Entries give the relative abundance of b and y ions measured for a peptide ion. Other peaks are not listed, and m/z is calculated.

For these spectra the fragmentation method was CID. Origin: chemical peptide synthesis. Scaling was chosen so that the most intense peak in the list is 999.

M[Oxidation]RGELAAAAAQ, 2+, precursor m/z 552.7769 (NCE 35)
218.114 210 y2
289.151 140 y3
304.144 10 b2
360.188 130 y4
361.165 20 b3
373.187 20 b7²⁺
408.705 280 b8²⁺
431.225 130 y5
444.224 999 b9²⁺
479.259 80 y10²⁺
479.742 969 b10²⁺
490.208 40 b4
502.262 80 y6
603.292 80 b5
615.346 30 y7
674.329 200 b6
744.389 10 y8
745.366 280 b7
816.403 420 b8
887.440 669 b9
957.511 20 y10
958.477 949 b10

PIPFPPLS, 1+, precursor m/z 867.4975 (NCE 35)
308.197 30 b3
316.187 20 y3
413.239 999 y4
455.265 20 b4
552.318 80 b5
560.308 20 y5
649.371 10 b6
657.361 859 y6
762.455 190 b7
770.445 20 y7

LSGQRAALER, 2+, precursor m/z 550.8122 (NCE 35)
175.119 120 y1
201.123 20 b2
304.162 20 y2
358.214 10 y6²⁺
417.246 40 y3
422.243 10 y7²⁺
450.754 50 y8²⁺
488.283 70 y4
494.270 40 y9²⁺
542.305 999 b5
559.320 120 y5
613.342 20 b6
684.379 50 b7
797.463 110 b8
926.505 420 b9

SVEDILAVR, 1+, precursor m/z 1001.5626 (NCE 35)
345.224 20 y3
431.177 50 b4
458.309 40 y4
544.261 40 b5
571.393 999 y5
657.345 30 b6
686.420 280 y6
728.383 50 b7
815.462 10 y7
827.451 10 b8
914.531 10 y8

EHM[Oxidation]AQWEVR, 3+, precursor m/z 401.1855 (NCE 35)
175.119 120 y1
202.119 20 y3²⁺
243.094 60 b4²⁺
267.109 10 b2
274.187 639 y2
295.158 370 y4²⁺
307.124 569 b5²⁺
359.188 70 y5²⁺
394.706 60 y6²⁺
403.230 160 y3
464.685 110 b7²⁺
468.224 30 y7²⁺
485.181 80 b4
514.219 30 b8²⁺
536.753 10 y8²⁺
589.309 999 y4
613.240 160 b5
799.319 10 b6

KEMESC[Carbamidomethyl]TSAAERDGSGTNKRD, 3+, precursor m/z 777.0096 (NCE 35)
258.145 20 b2
290.146 20 y2
418.241 30 y3
512.707 10 b9²⁺
518.228 50 b4
553.271 130 y10²⁺
605.260 10 b5
633.331 20 y5
653.311 60 y12²⁺
688.829 30 y13²⁺
690.353 30 y6
732.345 140 y14²⁺
748.311 250 b13²⁺
765.291 240 b6
834.406 320 y8
848.849 80 b16²⁺
862.884 110 y16²⁺
866.338 20 b7
906.400 649 y17²⁺
949.433 30 y9
956.394 10 b18²⁺
970.922 330 y18²⁺
1020.441 60 b19²⁺
1024.407 10 b9
1036.442 949 y19²⁺
1100.963 999 y20²⁺
1224.487 40 b11
1495.615 10 b13

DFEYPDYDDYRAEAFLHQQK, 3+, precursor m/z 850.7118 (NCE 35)
263.103 50 b2
392.145 140 b3
540.289 10 y4
555.209 60 b4
695.865 60 y11²⁺
753.378 30 y12²⁺
800.441 10 y6
810.892 30 y13²⁺
871.478 10 y7
892.424 110 y14²⁺
949.937 70 y15²⁺
998.463 999 y16²⁺
1071.558 40 y9
1074.453 10 b17²⁺
1079.995 549 y17²⁺
1144.516 270 y18²⁺
1202.511 10 b19²⁺
1390.723 20 y11

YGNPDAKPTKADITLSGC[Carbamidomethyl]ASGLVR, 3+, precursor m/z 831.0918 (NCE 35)
274.187 20 y2
301.685 30 y6²⁺
335.135 80 b3
381.700 20 y7²⁺
387.271 30 y3
410.211 20 y8²⁺
422.203 10 b8²⁺
432.188 20 b4
444.293 110 y4
472.727 30 b9²⁺
510.269 30 y10²⁺
531.325 150 y5
536.775 20 b10²⁺
547.215 90 b5
560.793 30 y11²⁺
572.293 70 b11²⁺
602.362 180 y6
617.335 60 y12²⁺
618.252 110 b6
629.807 200 b12²⁺
674.848 40 y13²⁺
686.349 250 b13²⁺
710.367 60 y14²⁺
736.873 170 b14²⁺
746.347 150 b7
762.393 350 y7
774.414 70 y15²⁺
793.415 689 b15²⁺
819.414 989 y8
836.931 20 b16²⁺
843.400 30 b8
865.441 150 b17²⁺
873.464 280 y17²⁺
906.446 999 y9
937.512 150 y18²⁺
944.447 70 b9
945.457 120 b18²⁺
973.030 130 y19²⁺
980.975 90 b19²⁺
1019.530 420 y10
1024.491 90 b20²⁺
1030.544 70 y20²⁺
1053.002 30 b21²⁺
1072.542 50 b10
1079.070 110 y21²⁺
1109.544 80 b22²⁺
1120.578 390 y11
1143.579 30 b11
1159.078 70 b23²⁺
1164.602 20 y23²⁺
1233.662 100 y12
1258.606 30 b12
1348.689 40 y13
1371.690 30 b13
1419.726 20 y14
1472.738 20 b14

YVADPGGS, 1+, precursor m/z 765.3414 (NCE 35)
263.139 30 b2
317.146 999 y4
432.173 220 y5
449.203 130 b4
503.210 130 y6
546.256 40 b5
603.277 140 b6
660.299 290 b7

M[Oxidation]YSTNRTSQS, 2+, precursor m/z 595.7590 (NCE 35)
234.108 102 y2
311.106 284 b2
321.140 68 y3
398.138 114 b3
422.188 91 y4
435.692 34 b7²⁺
440.710 34 y8²⁺
479.208 45 b8²⁺
499.186 23 b4
522.241 34 y9²⁺
543.238 636 b9²⁺
578.289 999 y5
613.229 148 b5
692.332 102 y6
769.330 170 b6
793.380 250 y7
870.377 216 b7
880.412 409 y8
957.409 216 b8

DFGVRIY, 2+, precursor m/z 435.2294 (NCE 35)
263.103 688 b2
295.165 67 y2
320.124 178 b3
344.692 22 b6²⁺
377.716 67 y6²⁺
419.193 255 b4
451.266 721 y3
550.335 178 y4
575.294 67 b5
607.356 999 y5
688.378 200 b6

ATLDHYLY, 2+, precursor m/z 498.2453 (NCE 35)
173.092 40 b2
182.081 410 y1
295.165 40 y2
407.708 70 b7²⁺
412.203 40 y6²⁺
462.727 20 y7²⁺
538.262 10 b5
595.287 10 y4
701.325 60 b6
710.314 50 y5
814.409 999 b7
823.398 160 y6